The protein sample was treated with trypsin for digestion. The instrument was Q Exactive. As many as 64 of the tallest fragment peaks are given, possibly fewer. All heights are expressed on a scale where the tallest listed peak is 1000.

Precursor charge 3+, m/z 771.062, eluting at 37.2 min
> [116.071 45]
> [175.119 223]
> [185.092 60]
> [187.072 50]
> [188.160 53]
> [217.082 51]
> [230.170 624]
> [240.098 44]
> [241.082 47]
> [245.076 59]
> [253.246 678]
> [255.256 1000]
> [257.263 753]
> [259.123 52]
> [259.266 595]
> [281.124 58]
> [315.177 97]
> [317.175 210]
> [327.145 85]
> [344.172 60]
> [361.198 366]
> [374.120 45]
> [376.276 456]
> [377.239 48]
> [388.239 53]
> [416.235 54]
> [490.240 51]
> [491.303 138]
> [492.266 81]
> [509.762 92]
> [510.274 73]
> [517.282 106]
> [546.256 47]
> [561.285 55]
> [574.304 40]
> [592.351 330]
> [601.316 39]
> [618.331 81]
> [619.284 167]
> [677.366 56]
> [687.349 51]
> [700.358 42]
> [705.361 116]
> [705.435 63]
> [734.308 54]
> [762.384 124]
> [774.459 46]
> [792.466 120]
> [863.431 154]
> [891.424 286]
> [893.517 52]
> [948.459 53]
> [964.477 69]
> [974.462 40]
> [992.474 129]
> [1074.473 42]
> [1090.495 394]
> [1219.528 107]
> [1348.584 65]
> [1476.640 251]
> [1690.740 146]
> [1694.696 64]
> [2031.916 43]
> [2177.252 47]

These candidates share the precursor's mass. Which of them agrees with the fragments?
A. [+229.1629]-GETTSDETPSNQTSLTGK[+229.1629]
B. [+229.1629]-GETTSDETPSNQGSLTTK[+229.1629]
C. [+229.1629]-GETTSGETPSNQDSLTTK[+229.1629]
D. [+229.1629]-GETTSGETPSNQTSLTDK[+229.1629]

D, which is [+229.1629]-GETTSGETPSNQTSLTDK[+229.1629]. Tally of matched b and y ions: 8 for A, 8 for B, 10 for C and 13 for D.

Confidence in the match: very strong, 99%
Ion assignments: tag ion 230.170; y1 376.276; a2 388.239; b2 416.235; y2 491.303; b3 517.282; y3 592.351; b4 618.331; a5 677.366; b5-H2O 687.349; b5 705.361; y4 705.435; b6 762.384; y5-H2O 774.459; y5 792.466; a7 863.431; b7 891.424; y6 893.517; a8 964.477; b8-H2O 974.462; b8 992.474